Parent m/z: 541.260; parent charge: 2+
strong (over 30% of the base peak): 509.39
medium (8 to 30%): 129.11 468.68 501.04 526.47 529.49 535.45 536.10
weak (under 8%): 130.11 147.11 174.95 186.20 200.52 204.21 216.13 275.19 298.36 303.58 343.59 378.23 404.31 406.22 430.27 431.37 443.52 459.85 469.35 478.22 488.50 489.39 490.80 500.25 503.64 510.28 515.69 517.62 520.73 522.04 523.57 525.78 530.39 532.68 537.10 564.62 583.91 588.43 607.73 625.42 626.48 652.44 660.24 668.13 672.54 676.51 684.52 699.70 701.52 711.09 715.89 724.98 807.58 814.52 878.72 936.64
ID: RGTDVM(+15.99)MAGK
Chance of being right: 75%
Lower-ranked matches: RGTDVMM(+15.99)AGK, 20%
The site of the modification is ambiguous.
From protein: Adenosylhomocysteinase (ahcY, A9VYP7)
Protein's organism: Methylorubrum extorquens
Peak labels, taking the likeliest candidate: 147.11 -> y1, 204.21 -> y2, 275.19 -> y3, 406.22 -> y4, 652.44 -> y6, 430.27 -> b4, 529.49 -> b5, 676.51 -> b6, 468.68 -> b9 2+, 536.10 -> y5-NH3, 298.36 -> b3-NH3, 129.11 -> a1 or y1-H2O, 431.37 -> b4 M+1, 530.39 -> b5 M+1, 537.10 -> y5-NH3 M+1

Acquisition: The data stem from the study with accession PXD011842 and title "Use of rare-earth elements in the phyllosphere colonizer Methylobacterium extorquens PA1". Sample species: Methylorubrum extorquens PA1. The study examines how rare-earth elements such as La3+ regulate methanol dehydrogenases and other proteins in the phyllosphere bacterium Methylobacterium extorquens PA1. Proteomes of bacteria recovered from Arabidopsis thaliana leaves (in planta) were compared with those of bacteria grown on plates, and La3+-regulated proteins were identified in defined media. Experimental condition: strain: PA1; material: bacterial cells. Proteins were cut into peptides with trypsin. Mass spectrometer: Orbitrap Fusion. Fragmentation method: HCD. Expect fragment mass errors of up to 0.5 m/z.